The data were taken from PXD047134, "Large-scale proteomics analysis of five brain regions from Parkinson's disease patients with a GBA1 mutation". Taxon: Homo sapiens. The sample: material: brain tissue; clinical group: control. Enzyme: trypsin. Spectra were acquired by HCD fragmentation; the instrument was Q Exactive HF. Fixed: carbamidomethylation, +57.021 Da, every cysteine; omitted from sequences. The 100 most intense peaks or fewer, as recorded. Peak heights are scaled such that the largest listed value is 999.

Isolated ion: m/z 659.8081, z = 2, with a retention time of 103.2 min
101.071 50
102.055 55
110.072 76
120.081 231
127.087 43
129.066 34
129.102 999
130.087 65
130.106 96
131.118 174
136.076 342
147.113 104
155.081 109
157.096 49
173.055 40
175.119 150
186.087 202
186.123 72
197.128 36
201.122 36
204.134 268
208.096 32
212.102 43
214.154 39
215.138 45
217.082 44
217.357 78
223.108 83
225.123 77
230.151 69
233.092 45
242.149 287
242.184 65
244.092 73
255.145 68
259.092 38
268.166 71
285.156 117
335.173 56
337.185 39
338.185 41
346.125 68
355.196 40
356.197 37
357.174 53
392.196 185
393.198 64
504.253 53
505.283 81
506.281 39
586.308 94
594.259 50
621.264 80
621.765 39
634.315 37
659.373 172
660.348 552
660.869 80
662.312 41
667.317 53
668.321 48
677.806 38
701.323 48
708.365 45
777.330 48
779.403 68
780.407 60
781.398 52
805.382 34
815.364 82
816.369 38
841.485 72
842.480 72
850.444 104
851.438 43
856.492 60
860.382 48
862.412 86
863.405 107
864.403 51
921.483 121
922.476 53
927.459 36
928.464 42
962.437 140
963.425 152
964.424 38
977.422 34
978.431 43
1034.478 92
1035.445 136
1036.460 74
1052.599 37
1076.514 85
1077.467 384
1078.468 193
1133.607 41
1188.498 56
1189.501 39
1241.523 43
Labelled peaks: y1 +R = 175.119, y2 +Y = 338.185, y4 +TF = 586.308, y5 +D = 701.323, y6 +N = 815.364, y7 +F = 962.437, y8 +D = 1077.467, b2 +IQ = 242.149, b3 +D = 357.174, b4 +F = 504.253, y9-NH3 = 1188.498, y9-H2O^2 = 594.259, b2-NH3 = 225.123, b8-H2O = 963.425, a2 = 214.154, imm Q = 101.071, imm F = 120.081, imm Y = 136.076, y6+i = 816.369, b8-H2O+i = 964.424, y8+i = 1078.468, y9-NH3+i = 1189.501
Possible identities:
  IQDFNDTFYR, 99%
Mods: none; Formula: C60H83N15O19; Calculated mass: 1317.5990 Da; Share of listed intensity explained: 28%; Bond coverage: 7 of 9; From protein: NEDD8-activating enzyme E1 catalytic subunit (UBA3, Q8TBC4); Protein positions: 148-157; Species: Homo sapiens; Precursor neutral mass: 1317.602 Da
Likely also present: KIPGISSTGVGDGGNELGMGK, charge 3, m/z 658.67; its peaks: y1 = 147.113, y2 = 204.134, b2 = 242.184, y3 = 335.173, y4 = 392.196, y5 = 505.283, y8 = 805.382, y9 = 862.412